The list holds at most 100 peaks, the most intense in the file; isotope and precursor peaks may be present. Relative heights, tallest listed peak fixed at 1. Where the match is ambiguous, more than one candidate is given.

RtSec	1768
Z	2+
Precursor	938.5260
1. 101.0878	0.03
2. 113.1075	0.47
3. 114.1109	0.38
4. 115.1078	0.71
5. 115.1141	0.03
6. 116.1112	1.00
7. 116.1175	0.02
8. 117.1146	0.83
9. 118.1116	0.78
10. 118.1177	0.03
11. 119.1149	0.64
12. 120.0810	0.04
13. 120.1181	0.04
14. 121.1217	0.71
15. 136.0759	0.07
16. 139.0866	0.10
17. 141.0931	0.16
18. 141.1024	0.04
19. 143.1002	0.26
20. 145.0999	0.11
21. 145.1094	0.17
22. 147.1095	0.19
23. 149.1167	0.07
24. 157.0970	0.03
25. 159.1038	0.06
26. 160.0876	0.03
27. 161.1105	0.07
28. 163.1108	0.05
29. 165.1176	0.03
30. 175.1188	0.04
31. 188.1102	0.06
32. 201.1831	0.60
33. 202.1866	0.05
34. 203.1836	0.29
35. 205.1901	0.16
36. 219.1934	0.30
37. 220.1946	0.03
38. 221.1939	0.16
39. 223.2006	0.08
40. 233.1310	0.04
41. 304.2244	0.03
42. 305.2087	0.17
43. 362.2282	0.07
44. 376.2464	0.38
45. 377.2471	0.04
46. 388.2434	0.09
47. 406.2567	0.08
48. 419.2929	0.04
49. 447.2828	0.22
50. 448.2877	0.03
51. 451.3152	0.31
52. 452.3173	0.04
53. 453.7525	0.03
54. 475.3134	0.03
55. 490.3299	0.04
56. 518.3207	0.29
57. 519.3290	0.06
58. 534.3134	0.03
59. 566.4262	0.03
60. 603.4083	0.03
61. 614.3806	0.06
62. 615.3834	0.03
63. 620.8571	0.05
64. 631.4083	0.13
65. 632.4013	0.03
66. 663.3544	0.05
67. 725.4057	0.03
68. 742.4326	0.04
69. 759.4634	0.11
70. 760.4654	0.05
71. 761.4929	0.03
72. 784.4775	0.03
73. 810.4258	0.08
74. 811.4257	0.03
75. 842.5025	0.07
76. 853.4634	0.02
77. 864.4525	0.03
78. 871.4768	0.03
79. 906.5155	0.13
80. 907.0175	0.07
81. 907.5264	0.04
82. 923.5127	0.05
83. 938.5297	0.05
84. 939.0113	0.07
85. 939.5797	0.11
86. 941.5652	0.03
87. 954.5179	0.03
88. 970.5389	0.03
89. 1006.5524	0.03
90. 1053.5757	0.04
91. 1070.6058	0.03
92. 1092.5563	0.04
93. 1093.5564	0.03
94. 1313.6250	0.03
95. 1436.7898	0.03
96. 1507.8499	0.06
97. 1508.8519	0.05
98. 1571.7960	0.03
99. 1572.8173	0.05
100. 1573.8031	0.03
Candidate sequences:
- [iTRAQ8plex]-AAALQM[Oxidation]VEQYK[iTRAQ8plex] [high]
Monoisotopic mass: 1875.0385 Da | Share of listed intensity explained: 64% | Bond coverage: 10 of 10 | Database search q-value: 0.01 | From protein: Tic22-like protein (MAE_38380, B0JPT6) | Precursor neutral mass: 1875.037 Da
Peak labels:
113.1075	reporter ion
114.1109	reporter ion
115.1078	reporter ion
115.1141	reporter ion
116.1112	reporter ion
116.1175	reporter ion
117.1146	reporter ion
118.1116	reporter ion
118.1177	reporter ion
119.1149	reporter ion
120.1181	reporter ion
121.1217	reporter ion
136.0759	imm. Y
305.2087	intact tag
376.2464	b1
377.2471	b1 iso1
419.2929	a2
447.2828	b2
448.2877	b2 iso1
451.3152	y1
452.3173	y1 iso1
490.3299	a3
518.3207	b3
519.3290	b3 iso1
603.4083	a4
614.3806	y2
615.3834	y2 iso1
631.4083	b4
725.4057	y3-NH3
742.4326	y3
759.4634	b5
760.4654	b5 iso1
842.5025	b6-CH4SO
853.4634	y4-H2O
871.4768	y4
906.5155	p-CH4SO^2+
907.0175	p-CH4SO^2+ iso1
907.5264	p-CH4SO^2+ iso2
941.5652	b7-CH4SO
970.5389	y5
1053.5757	y6-CH4SO
1070.6058	b8-CH4SO
1436.7898	y10-CH4SO

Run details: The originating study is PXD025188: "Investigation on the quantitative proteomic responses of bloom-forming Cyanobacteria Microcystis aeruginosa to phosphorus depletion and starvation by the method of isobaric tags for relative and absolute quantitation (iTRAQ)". organism=Microcystis aeruginosa. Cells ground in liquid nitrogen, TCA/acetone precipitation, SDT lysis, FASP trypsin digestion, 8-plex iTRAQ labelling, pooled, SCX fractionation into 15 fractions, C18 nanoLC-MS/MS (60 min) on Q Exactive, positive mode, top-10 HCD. Sample details: strain: FACHB-905; material: cells; medium: BG-11 with varied phosphorus; time: 7 days; mixed conditions: phosphorus 5.4 mg/L (2 replicates), 0.054 mg/L (3 replicates), 0 mg/L (3 replicates); fraction: SCX fraction 6. Protease for the digest: trypsin. Recorded with HCD fragmentation (instrument: Q Exactive HF).